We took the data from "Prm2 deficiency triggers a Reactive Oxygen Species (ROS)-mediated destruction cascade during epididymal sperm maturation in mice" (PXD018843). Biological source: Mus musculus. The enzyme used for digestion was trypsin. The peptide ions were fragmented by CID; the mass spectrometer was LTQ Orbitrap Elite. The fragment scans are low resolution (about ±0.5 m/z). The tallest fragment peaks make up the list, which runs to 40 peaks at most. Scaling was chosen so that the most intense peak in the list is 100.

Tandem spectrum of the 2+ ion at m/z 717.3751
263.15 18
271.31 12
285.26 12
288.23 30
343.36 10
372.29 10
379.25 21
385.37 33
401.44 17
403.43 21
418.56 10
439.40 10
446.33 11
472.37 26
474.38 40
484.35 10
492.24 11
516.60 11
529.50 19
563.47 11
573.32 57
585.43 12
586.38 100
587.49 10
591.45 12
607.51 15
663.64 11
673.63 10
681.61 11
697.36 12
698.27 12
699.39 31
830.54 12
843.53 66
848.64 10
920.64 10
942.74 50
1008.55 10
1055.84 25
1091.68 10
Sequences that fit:
1) GYGTLVQEGGSPIR | near certain
Modifications: none; Calculated monoisotopic mass: 1432.7310 Da; Measured neutral mass: 1432.736 Da; Order taken from the database: G1-Y2, G3-T4, Q7-E8, I13-R14
Identified fragments: y2-NH3 (271.31); y2 (288.23); b4 (379.25); y3 (385.37); y4 (472.37); b5-H2O (474.38); b5 (492.24); y5 (529.50); a6 (563.47); b6-H2O (573.32); y6 (586.38); y6 13C (587.49); b6 (591.45); y12^2 (607.51); b8-H2O (830.54); y8 (843.53); b8 (848.64); y9 (942.74)